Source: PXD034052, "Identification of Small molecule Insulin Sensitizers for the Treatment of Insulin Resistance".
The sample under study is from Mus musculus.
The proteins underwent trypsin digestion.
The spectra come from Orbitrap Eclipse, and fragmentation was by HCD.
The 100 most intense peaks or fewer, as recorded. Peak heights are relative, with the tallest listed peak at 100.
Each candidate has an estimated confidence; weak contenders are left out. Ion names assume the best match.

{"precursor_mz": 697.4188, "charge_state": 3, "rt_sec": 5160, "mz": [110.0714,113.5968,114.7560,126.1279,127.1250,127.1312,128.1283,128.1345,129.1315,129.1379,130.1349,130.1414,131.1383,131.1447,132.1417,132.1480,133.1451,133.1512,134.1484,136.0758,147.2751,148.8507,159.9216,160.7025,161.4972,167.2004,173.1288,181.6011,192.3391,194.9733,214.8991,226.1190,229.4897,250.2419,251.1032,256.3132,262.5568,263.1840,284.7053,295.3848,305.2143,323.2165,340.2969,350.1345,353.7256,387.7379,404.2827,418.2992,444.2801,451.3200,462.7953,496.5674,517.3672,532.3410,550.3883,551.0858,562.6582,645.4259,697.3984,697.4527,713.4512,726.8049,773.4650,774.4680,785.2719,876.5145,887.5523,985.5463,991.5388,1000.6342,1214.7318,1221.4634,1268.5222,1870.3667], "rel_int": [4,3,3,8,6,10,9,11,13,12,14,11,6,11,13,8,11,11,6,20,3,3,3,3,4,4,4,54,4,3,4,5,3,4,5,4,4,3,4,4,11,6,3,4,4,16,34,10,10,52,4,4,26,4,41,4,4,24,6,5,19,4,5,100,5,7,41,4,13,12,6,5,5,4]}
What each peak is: 126.1279 reporter ion, 127.1250 reporter ion, 127.1312 reporter ion, 128.1283 reporter ion, 128.1345 reporter ion, 129.1315 reporter ion, 129.1379 reporter ion, 130.1349 reporter ion, 130.1414 reporter ion, 131.1383 reporter ion, 131.1447 reporter ion, 132.1417 reporter ion, 132.1480 reporter ion, 133.1451 reporter ion, 133.1512 reporter ion, 134.1484 reporter ion, 136.0758 immonium Y, 305.2143 cleaved tag, 404.2827 b1, 451.3200 y1, 517.3672 b2, 550.3883 y2, 645.4259 b3, 713.4512 y3, 774.4680 b4, 876.5145 y4, 887.5523 b5, 991.5388 y5, 1000.6342 b6, 1214.7318 b8
Peptide candidates:
  (tmtpro)-VIQELLVDYYVK(tmtpro) [firm, 99%]
Elemental formula: C87[13C]14H162N16[15N]4O26
Theoretical neutral mass: 2089.2320 Da
Precursor mass error: +1.2 ppm
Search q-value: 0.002
From protein: HAUS augmin-like complex subunit 4 (Haus4, Q8BFT2)
Location: 87-98
Order not shown by the fragments: none